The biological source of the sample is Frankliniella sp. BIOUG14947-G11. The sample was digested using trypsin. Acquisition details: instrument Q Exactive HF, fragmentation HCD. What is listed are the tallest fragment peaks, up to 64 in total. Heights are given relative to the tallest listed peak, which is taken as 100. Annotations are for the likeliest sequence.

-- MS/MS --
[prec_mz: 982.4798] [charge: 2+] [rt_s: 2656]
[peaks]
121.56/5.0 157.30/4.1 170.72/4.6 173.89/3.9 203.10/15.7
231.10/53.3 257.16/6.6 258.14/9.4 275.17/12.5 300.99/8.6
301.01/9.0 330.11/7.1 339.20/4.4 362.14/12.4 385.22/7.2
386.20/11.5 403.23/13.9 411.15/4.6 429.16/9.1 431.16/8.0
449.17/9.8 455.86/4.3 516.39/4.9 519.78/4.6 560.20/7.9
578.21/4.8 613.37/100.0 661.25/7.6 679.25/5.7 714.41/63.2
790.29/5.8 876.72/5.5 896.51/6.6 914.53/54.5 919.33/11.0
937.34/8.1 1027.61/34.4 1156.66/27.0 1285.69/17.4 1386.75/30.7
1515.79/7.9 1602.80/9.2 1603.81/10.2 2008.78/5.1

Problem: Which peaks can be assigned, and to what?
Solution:
* 613.37 = y5
* 714.41 = y6
* 914.53 = y7
* 231.10 = b2
* 1027.61 = y8
* 1386.75 = y11
* 1156.66 = y9
* 1285.69 = y10
* 203.10 = a2
* 403.23 = y3
* 275.17 = y2
* 362.14 = b3
* 386.20 = y3-NH3
* 919.33 = b8-H2O
* 1603.81 = y13 M+1
* 449.17 = b4
* 258.14 = y2-NH3
* 1602.80 = y13
* 937.34 = b8
* 431.16 = b4-H2O
* 1515.79 = y12
* 560.20 = b5-H2O
* 661.25 = b6-H2O
* 385.22 = y3-H2O
* 896.51 = y7-H2O
* 257.16 = y2-H2O
* 790.29 = b7-H2O
* 679.25 = b6
* 578.21 = b5
* 339.20 = int PLQ

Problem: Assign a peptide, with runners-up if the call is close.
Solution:
1. TEMSETEEIK(+72.02)TPLQQK, probability 0.90